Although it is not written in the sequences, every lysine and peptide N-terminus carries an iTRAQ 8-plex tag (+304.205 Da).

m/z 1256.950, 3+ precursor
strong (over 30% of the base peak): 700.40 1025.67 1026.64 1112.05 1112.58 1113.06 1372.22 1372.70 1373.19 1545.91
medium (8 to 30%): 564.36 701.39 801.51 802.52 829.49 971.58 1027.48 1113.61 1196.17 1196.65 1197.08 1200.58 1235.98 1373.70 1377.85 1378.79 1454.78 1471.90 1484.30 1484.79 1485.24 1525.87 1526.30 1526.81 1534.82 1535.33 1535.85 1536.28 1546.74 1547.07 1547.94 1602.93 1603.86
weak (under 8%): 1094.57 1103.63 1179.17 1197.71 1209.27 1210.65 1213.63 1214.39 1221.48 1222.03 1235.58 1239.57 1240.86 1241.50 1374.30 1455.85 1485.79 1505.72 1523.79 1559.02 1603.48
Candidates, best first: {"GAMPPAPVPPGTPAPPGPAAMM[Oxidation]PDGTLGLTPPTTER selected as M+1": "doubtful, 35%"}
Ion assignments: 1025.67 -> b8, 700.40 -> y6, 1545.91 -> b14, 1112.05 -> y22++, 1372.22 -> y28++, 1026.64 -> b8 isotope, 801.51 -> y7, 701.39 -> y6 isotope, 1196.17 -> y24++, 1377.85 -> b12, 1534.82 -> b30++, 971.58 -> y9, 564.36 -> b3, 1525.87 -> b30-H2O++, 1546.74 -> b14 isotope, 1378.79 -> b12 isotope, 802.52 -> y7 isotope, 1484.30 -> b29++, 829.49 -> b6, 1454.78 -> y14, 1602.93 -> y33++, 1455.85 -> y14 isotope, 1505.72 -> y31++

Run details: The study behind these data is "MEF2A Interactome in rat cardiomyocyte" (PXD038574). Source organism: Rattus norvegicus. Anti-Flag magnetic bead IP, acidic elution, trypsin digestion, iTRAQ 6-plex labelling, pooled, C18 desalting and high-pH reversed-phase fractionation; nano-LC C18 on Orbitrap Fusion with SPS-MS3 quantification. Recorded for this sample: strain: Sprague Dawley; material: primary neonatal cardiomyocytes; treatment: anti-Flag immunoprecipitation; medium: DMEM/F12 with 10% fetal bovine serum; mixed conditions: 3 Flag-MEF2A transfected and 3 non-transfected control IPs. The peptides come from proteins digested with trypsin. Mass spectrometer Orbitrap Fusion, fragmentation CID. Fragment tolerance: 0.5 m/z.